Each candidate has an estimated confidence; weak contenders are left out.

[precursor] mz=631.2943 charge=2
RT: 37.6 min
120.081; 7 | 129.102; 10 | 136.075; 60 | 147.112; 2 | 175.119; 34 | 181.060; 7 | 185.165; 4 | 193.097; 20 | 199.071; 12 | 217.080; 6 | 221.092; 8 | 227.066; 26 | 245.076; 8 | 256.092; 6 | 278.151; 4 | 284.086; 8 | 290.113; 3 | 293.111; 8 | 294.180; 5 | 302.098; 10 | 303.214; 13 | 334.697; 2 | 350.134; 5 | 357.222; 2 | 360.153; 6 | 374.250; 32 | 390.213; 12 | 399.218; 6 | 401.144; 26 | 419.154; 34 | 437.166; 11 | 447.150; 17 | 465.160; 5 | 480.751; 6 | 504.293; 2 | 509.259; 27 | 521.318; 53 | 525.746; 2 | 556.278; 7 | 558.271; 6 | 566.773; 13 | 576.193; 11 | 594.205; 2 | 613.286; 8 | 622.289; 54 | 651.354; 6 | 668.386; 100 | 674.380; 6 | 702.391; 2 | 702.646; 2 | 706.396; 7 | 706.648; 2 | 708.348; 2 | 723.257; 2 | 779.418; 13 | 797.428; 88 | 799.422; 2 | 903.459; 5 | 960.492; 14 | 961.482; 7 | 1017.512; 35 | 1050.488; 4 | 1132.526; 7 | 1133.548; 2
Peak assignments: y(1) +R = 175.119, y(2) +K = 303.214, y(3) +A = 374.250, y(4) +F = 521.318, y(5) +F = 668.386, y(5) 2+ = 334.697, y(6) +E = 797.428, y(6) 2+ = 399.218, y(7) +Y = 960.492, y(7) 2+ = 480.751, y(8) +G = 1017.512, y(8) 2+ = 509.259, y(9) 2+ +D = 566.773, b(2) +ED = 245.076, b(3) +G = 302.098, b(4) +Y = 465.160, b(5) +E = 594.205, y(3)-NH3 = 357.222, y(4)-NH3 = 504.293, y(5)-NH3 = 651.354, y(6)-H2O = 779.418, y(6)-H2O 2+ = 390.213, b(2)-H2O = 227.066, b(3)-H2O = 284.086, b(4)-H2O = 447.150, b(5)-H2O = 576.193, b(6)-H2O = 723.257, a(2) = 217.080, a(4) = 437.166, p-H2O 2+ = 622.289, internal GY-CO = 193.097, internal GY = 221.092, internal YE = 293.111, internal GYE = 350.134, imm. F = 120.081, imm. Y = 136.075
Peptide candidates: {"EDGYEFFAKR": "secure"}
Mods: none
Cleavages seen: 9 of 9

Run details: The sample under study is from Homo sapiens. The spectra were recorded with HCD fragmentation.